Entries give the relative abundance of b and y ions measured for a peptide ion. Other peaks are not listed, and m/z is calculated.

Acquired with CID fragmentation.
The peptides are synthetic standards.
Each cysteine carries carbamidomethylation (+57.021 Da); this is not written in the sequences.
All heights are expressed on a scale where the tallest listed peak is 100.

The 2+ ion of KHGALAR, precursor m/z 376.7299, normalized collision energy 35
624.358 (12) y6
578.341 (1) b6
507.304 (1) b5
487.299 (9) y5
430.277 (1) y4
394.220 (1) b4
359.240 (8) y3
323.183 (1) b3
312.682 (100) y6²⁺
266.161 (2) b2
254.156 (1) b5²⁺
246.156 (1) y2
244.153 (1) y5²⁺
175.119 (1) y1

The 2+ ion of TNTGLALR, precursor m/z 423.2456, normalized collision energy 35
744.436 (2) y7
671.372 (2) b7
630.393 (100) y6
558.288 (3) b6
529.346 (44) y5
487.251 (10) b5
472.324 (12) y4
374.167 (4) b4
359.240 (30) y3
317.146 (22) b3
315.700 (3) y6²⁺
288.203 (16) y2
236.666 (1) y4²⁺
216.098 (56) b2
175.119 (6) y1

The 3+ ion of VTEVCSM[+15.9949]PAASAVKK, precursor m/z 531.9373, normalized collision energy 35
1319.597 (1) b13
1220.529 (1) b12
1165.570 (1) y11
1062.459 (1) b10
1005.540 (1) y10
991.422 (1) b9
920.385 (1) b8
918.508 (1) y9
823.332 (1) b7
771.472 (4) y8
747.868 (27) y14²⁺
724.350 (1) b14²⁺
697.344 (100) y13²⁺
676.297 (1) b6
674.420 (1) y7
632.823 (27) y12²⁺
603.382 (2) y6
589.265 (1) b5
583.289 (21) y11²⁺
532.345 (1) y5
503.273 (5) y10²⁺
459.758 (4) y9²⁺
445.313 (1) y4
429.234 (2) b4
386.240 (3) y8²⁺
374.276 (1) y3
330.166 (2) b3
302.195 (1) y6²⁺
275.208 (1) y2
266.676 (1) y5²⁺
223.160 (1) y4²⁺
201.123 (6) b2

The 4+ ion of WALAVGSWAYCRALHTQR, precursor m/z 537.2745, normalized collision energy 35
1041.537 (1) y8
986.486 (1) b17²⁺
980.502 (1) y17²⁺
942.483 (1) b9
922.457 (1) b16²⁺
888.442 (12) y15²⁺
881.506 (1) y7
871.446 (1) b8
852.923 (21) y14²⁺
803.403 (38) b14²⁺
803.389 (38) y13²⁺
774.878 (6) y12²⁺
746.861 (1) b13²⁺
731.362 (11) y11²⁺
725.405 (2) y6
711.343 (4) b12²⁺
685.367 (3) b7
654.368 (100) y5
638.322 (25) y10²⁺
615.307 (1) b16³⁺
602.804 (42) y9²⁺
598.335 (3) b6
581.624 (4) b15³⁺
541.313 (5) b5
541.284 (5) y4
535.928 (1) y13³⁺
521.272 (13) y8²⁺
516.921 (23) y12³⁺
487.910 (17) y11³⁺
442.245 (9) b4
441.257 (2) y7²⁺
425.884 (11) y10³⁺
404.225 (6) y3
402.205 (5) y9³⁺
371.208 (11) b3
363.206 (1) y6²⁺
347.851 (1) y8³⁺
303.178 (1) y2
294.507 (1) y7³⁺
271.146 (4) y4²⁺
258.124 (32) b2
242.473 (3) y6³⁺
202.616 (1) y3²⁺
181.100 (1) y4³⁺
175.119 (1) y1